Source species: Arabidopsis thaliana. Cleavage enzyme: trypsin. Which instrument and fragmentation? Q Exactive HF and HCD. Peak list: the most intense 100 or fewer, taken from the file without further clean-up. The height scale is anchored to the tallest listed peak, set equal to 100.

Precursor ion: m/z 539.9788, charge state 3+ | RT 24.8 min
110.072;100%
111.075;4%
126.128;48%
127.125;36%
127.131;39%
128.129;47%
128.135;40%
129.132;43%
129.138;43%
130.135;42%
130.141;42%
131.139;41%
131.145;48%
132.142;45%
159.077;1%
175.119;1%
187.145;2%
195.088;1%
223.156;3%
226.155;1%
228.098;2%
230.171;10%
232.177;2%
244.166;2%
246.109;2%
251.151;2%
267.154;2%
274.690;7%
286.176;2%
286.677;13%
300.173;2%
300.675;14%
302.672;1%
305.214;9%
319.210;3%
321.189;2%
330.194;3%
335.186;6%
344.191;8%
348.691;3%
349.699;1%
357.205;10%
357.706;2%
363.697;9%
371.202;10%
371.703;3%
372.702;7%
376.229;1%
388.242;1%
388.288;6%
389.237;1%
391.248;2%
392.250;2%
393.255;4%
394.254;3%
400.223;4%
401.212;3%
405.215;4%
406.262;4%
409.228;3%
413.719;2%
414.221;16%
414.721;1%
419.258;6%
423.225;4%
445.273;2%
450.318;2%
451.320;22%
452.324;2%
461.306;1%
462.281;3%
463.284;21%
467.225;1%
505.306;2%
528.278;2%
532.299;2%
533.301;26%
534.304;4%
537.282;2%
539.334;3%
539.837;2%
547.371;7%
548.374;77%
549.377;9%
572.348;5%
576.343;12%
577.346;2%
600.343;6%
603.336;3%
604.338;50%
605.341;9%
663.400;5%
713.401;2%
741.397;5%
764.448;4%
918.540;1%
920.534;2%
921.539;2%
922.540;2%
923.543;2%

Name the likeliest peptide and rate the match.
[TMTpro]-NNAHITDPK[TMTpro] (high)

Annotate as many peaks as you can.
110.072 -> immonium H; 111.075 -> immonium H 13C; 126.128 -> reporter; 127.125 -> reporter; 127.131 -> reporter; 128.129 -> reporter; 128.135 -> reporter; 129.132 -> reporter; 129.138 -> reporter; 130.135 -> reporter; 130.141 -> reporter; 131.139 -> reporter; 131.145 -> reporter; 132.142 -> reporter; 223.156 -> internal-HI-CO; 251.151 -> internal-HI; 274.690 -> y2 2+; 305.214 -> whole tag; 371.202 -> b4 2+; 371.703 -> b4 2+ 13C; 419.258 -> b1; 451.320 -> y1; 452.324 -> y1 13C; 467.225 -> internal-HITD; 505.306 -> a2; 533.301 -> b2; 534.304 -> b2 13C; 548.374 -> y2; 549.377 -> y2 13C; 576.343 -> a3; 577.346 -> a3 13C; 600.343 -> y8 2+; 604.338 -> b3; 605.341 -> b3 13C; 663.400 -> y3; 713.401 -> a4; 741.397 -> b4; 764.448 -> y4

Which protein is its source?
NADH dehydrogenase [ubiquinone] 1 alpha subcomplex subunit 6 (At3g12260, Q9LHI0), residues 65 to 73.

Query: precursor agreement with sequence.
theoretical_mz=539.9783; error=+0.9 ppm.

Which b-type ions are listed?
b1, b2, b3 and b4.